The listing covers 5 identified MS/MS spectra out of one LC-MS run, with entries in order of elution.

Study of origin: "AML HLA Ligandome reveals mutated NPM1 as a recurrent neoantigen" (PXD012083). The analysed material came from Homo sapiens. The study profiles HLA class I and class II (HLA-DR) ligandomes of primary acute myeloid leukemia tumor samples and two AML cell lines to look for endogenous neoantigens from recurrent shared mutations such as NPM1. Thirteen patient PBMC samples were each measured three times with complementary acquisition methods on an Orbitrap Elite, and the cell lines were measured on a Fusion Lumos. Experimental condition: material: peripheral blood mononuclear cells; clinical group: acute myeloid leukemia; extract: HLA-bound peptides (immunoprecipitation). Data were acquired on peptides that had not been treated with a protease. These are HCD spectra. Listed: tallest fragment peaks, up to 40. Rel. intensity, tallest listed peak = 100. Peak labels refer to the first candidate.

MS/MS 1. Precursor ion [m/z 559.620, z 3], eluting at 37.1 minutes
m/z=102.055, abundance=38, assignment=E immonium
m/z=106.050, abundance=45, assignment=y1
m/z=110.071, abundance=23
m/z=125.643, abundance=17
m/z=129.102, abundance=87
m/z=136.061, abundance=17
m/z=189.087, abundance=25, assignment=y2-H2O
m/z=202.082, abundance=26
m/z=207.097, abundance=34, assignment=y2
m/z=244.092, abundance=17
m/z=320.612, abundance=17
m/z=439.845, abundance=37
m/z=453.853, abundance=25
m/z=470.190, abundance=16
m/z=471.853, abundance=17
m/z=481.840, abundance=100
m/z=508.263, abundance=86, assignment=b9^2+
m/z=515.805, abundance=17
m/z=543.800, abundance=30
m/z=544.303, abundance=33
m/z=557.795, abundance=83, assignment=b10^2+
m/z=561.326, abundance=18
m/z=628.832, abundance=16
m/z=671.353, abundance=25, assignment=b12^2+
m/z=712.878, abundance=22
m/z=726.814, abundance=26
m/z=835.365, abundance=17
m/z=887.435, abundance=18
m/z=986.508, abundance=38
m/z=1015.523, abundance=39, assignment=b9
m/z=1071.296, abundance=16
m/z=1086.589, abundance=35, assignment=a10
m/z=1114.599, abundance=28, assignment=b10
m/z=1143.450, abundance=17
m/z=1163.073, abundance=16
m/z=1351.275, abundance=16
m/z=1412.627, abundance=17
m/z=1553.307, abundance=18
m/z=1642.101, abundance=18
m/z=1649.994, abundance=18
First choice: KTVETRDGQVINETS (90%)
Calculated monoisotopic mass: 1675.8377 Da; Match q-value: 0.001; Organism: Homo sapiens; Observed mass: 1675.838 Da; Residues the ladder does not order: K1-Q9, I11-N12

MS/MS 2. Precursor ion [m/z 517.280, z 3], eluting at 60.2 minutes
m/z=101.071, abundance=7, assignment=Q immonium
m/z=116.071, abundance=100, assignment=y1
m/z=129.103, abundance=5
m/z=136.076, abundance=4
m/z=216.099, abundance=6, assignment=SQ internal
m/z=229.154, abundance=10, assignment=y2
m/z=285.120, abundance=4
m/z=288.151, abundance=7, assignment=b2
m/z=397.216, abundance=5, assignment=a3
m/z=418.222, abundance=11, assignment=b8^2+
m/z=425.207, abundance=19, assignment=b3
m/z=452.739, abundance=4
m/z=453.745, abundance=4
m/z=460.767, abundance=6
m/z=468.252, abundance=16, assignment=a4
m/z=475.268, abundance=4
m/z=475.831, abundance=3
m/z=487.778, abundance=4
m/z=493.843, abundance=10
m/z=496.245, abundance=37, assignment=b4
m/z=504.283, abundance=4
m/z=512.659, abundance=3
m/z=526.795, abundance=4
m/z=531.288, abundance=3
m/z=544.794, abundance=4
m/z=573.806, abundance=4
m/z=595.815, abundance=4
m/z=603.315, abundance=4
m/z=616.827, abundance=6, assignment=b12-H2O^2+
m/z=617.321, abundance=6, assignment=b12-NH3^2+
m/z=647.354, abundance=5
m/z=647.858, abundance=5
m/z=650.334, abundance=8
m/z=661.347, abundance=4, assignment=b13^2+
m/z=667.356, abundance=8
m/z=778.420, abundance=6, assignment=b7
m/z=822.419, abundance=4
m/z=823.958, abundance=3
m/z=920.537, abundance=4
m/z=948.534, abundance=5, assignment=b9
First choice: RMHAPGKGLSQSALP (99%)
Calculated monoisotopic mass: 1548.8195 Da; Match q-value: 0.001; Organism: Homo sapiens; Observed mass: 1548.818 Da; Residues the ladder does not order: R1-M2, P5-K7, S10-A13

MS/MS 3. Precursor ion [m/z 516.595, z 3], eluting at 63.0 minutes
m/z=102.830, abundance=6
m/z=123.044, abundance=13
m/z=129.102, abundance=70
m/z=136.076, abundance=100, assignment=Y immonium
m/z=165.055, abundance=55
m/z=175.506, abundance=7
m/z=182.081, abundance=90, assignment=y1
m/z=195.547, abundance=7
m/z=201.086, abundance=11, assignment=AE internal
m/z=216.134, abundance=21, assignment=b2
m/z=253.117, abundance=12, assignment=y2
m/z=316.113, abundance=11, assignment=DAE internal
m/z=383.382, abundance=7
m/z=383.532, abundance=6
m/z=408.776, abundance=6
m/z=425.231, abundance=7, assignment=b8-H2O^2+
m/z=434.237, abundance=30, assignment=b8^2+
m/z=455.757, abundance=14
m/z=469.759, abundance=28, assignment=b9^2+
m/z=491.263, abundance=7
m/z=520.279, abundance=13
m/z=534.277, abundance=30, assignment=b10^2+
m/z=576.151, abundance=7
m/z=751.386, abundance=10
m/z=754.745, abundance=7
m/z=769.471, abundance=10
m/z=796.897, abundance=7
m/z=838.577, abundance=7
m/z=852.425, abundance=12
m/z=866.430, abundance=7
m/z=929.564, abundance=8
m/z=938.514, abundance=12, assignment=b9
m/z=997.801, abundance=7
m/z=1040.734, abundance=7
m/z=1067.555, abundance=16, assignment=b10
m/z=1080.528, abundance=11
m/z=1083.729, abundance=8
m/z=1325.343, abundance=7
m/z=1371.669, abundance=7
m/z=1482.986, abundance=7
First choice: SKTKGHLDAELDAY (90%)
Calculated monoisotopic mass: 1546.7627 Da; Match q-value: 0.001; Organism: Homo sapiens; Observed mass: 1546.763 Da; Residues the ladder does not order: S1-K2, T3-D8, L11-D12

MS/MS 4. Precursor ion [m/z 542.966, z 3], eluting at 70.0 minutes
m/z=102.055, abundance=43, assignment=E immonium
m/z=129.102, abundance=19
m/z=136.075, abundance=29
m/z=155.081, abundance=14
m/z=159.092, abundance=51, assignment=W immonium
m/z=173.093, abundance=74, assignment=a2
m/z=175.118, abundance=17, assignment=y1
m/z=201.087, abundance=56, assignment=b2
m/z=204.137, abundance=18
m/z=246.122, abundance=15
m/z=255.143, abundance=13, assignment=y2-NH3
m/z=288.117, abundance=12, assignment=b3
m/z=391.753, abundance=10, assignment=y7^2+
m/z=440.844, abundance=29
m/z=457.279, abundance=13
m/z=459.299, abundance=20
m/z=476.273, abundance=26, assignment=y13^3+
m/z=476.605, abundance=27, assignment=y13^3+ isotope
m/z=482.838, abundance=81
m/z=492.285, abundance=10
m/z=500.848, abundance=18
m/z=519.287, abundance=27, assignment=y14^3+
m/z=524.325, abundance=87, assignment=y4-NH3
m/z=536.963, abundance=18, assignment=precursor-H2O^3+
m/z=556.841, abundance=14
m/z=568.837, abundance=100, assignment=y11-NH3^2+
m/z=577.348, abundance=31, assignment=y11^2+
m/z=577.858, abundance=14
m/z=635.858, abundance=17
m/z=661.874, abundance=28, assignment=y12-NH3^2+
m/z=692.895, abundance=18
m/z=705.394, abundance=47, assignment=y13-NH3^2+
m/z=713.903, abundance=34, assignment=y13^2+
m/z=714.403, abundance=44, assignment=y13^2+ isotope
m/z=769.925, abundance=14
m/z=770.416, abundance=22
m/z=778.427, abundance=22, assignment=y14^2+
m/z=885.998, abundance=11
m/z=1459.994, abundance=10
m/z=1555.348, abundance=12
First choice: AESWGTGRAVARIPR (90%)
Calculated monoisotopic mass: 1625.8750 Da; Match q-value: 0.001; Organism: Homo sapiens; Observed mass: 1625.876 Da; Residues the ladder does not order: G5-R8, A9-P14

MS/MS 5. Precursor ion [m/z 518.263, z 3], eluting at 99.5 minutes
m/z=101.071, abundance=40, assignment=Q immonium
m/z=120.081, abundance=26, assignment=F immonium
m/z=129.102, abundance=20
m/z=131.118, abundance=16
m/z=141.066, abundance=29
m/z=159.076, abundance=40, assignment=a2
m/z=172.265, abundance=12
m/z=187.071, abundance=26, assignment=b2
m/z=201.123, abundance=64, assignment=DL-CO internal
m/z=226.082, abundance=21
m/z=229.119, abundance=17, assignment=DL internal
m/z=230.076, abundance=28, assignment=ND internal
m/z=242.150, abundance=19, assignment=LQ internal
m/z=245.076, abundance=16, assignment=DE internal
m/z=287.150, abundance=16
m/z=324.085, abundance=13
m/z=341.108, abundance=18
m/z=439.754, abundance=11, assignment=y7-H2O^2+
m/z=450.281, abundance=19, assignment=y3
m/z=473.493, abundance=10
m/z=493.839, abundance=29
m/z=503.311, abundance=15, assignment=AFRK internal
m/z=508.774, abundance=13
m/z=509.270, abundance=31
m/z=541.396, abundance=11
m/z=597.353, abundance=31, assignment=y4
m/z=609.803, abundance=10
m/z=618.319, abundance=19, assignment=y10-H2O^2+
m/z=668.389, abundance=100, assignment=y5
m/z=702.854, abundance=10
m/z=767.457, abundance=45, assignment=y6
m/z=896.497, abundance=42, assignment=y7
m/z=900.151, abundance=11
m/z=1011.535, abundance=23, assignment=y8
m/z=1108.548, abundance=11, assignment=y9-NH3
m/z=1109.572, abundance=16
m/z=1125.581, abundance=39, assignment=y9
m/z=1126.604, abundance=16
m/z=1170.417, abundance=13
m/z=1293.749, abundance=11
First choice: ADLQNDEVAFRKF (99%)
Calculated monoisotopic mass: 1551.7682 Da; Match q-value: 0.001; Organism: Homo sapiens; Observed mass: 1551.767 Da; Residues the ladder does not order: A1-D2, L3-Q4, R11-F13